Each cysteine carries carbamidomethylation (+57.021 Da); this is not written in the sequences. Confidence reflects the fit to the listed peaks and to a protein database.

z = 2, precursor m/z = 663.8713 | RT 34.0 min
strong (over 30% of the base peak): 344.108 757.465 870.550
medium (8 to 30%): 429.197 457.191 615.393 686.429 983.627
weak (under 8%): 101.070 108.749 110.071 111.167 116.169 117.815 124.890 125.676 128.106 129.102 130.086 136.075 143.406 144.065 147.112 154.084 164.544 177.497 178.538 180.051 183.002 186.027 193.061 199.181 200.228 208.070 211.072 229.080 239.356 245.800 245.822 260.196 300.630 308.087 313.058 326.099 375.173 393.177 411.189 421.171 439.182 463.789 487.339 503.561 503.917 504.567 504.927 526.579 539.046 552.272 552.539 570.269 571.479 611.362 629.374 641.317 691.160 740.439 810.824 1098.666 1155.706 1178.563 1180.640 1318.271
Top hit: [Acetyl]-EGDLIAAQARLK 0.99
PTMs: acetylation on the N-terminus; Calculated mass: 1325.7303 Da; Precursor mass error: -1.7 ppm; Intensity explained: 78%
Fragment assignments:
- Imm-Q, 101.07
- y(1)-H2O, 129.10
- y(1)-NH3, 130.09
- a(1), 144.07
- y(1), 147.11
- b(2)-H2O, 211.07
- b(2), 229.08
- y(2), 260.20
- b(3)-H2O, 326.10
- b(3), 344.11
- a(4), 429.20
- b(4)-H2O, 439.18
- b(4), 457.19
- y(4), 487.34
- b(5)-H2O, 552.27
- b(5), 570.27
- y(5), 615.39
- b(6), 641.32
- y(6), 686.43
- y(7)-NH3, 740.44
- y(7), 757.47
- y(8), 870.55
- y(9), 983.63
- y(10), 1098.67
- y(11), 1155.71
- b(11), 1180.64

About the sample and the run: Species sampled: Homo sapiens. Enzyme used for proteolysis: trypsin. MS/MS fragmentation: HCD.